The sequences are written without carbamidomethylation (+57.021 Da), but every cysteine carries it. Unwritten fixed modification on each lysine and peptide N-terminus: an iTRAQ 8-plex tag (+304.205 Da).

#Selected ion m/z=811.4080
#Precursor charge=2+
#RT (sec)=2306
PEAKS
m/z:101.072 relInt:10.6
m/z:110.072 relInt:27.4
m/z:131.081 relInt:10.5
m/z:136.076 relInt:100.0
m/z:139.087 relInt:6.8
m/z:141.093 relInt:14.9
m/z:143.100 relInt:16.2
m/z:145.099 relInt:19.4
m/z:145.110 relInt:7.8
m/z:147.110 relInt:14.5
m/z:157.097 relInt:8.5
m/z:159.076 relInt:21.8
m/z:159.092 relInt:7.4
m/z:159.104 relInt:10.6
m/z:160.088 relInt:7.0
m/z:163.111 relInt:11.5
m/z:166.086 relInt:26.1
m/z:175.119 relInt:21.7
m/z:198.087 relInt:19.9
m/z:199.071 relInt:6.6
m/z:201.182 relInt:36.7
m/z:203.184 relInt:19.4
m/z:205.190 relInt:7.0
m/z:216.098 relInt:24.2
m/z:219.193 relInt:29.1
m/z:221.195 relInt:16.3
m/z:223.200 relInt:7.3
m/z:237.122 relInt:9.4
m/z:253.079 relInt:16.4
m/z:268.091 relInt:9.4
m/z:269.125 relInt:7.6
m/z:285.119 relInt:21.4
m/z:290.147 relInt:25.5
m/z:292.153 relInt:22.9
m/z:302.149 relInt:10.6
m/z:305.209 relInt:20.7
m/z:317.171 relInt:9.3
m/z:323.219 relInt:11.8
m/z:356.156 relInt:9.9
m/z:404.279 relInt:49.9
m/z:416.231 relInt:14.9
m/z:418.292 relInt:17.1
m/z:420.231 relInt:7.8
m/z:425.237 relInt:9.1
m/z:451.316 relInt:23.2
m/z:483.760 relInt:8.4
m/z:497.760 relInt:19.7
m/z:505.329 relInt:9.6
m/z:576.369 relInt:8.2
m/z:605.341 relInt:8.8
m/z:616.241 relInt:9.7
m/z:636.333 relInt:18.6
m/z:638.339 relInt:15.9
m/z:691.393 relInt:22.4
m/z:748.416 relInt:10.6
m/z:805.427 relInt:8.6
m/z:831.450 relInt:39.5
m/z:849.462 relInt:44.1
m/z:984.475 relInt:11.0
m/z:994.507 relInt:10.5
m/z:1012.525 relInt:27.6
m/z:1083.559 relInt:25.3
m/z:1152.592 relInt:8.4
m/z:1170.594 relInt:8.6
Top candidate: VTADGTYASQSAF - very strong, 99%
Elemental formula: C64[13C]7H108N17[15N]O25
Error: +4.7 ppm
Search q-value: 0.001
Organism: Penaeus vannamei
Cleavage: one end was not made by the enzyme
Order not fixed by the main ion series: Q10-S11
Assigned peaks:
- 101.072: imm. Q
- 136.076: imm. Y
- 166.086: y1
- 237.122: y2
- 404.279: b1
- 505.329: b2
- 576.369: b3
- 691.393: b4
- 748.416: b5
- 831.450: b6-H2O
- 849.462: b6
- 994.507: b7-H2O
- 1012.525: b7
- 1083.559: b8
- 1152.592: b9-H2O
- 1170.594: b9

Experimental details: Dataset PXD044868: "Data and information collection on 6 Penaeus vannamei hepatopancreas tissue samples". Sample species: Penaeus vannamei. Experimental condition: material: hepatopancreas; treatment: white spot syndrome virus infection; time: 12 h post infection. The digestion used trypsin. The instrument in this experiment was Q Exactive HF.